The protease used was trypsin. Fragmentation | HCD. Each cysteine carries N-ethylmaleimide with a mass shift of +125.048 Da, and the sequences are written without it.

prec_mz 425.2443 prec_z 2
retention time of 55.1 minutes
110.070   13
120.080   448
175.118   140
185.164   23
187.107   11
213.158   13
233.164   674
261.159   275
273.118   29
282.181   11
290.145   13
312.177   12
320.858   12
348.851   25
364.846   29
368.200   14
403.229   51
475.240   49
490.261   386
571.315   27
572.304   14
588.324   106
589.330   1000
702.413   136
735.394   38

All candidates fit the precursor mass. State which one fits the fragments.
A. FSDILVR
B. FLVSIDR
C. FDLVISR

B
Matched fragment ions of the b and y series: 2 for A, 7 for B and 2 for C.

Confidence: 99%
Marked peaks: y5 589.330, a2 233.164, immonium F 120.080, y4 490.261, b2 261.159, y1 175.118, y6 702.413, y3 403.229, y2-NH3 273.118, y5-H2O 571.315, int LV-CO 185.164, y5-NH3 572.304, int LV 213.158, y2 290.145, int VS 187.107